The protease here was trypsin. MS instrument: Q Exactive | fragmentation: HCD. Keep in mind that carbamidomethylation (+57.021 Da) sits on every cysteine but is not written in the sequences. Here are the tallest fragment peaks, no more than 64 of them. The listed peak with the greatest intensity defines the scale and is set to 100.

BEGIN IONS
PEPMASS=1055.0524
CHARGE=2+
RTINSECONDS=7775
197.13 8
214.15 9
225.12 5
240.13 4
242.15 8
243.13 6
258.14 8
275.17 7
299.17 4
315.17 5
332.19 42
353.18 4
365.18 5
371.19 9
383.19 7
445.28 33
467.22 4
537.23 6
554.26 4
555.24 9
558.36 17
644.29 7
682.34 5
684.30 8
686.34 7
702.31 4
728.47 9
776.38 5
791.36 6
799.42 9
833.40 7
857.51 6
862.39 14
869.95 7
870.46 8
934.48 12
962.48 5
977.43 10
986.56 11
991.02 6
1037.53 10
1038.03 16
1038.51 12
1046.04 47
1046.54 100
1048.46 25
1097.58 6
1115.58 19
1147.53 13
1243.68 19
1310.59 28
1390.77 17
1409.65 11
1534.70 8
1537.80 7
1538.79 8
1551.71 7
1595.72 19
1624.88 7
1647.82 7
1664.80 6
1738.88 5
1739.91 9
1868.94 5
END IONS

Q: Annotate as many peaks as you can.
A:
m/z 214.15: a2
m/z 225.12: b2-17
m/z 242.15: b2
m/z 243.13: internal-LE
m/z 258.14: y2-17
m/z 275.17: y2
m/z 315.17: y3-17
m/z 332.19: y3
m/z 353.18: b3-18
m/z 371.19: b3
m/z 445.28: y4
m/z 554.26: b5-18
m/z 555.24: b5-17
m/z 558.36: y5
m/z 702.31: b6-17
m/z 728.47: y7
m/z 776.38: b13^2
m/z 857.51: y8
m/z 869.95: y15^2
m/z 870.46: y15^2+i
m/z 934.48: y16^2
m/z 986.56: y9
m/z 991.02: y17^2
m/z 1046.04: precursor-18^2
m/z 1046.54: precursor-17^2
m/z 1097.58: y10-18
m/z 1115.58: y10
m/z 1243.68: y11
m/z 1390.77: y12
m/z 1534.70: b13-17
m/z 1537.80: y13
m/z 1551.71: b13
m/z 1624.88: y14
m/z 1664.80: b14
m/z 1738.88: y15

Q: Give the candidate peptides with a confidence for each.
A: QLENSFFKEEEGIILGQK, probability 90%

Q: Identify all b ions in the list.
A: b2, b3, b13 and b14.

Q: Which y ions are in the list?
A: y2, y3, y4, y5, y7, y8, y9, y10, y11, y12, y13, y14, y15, y16 and y17.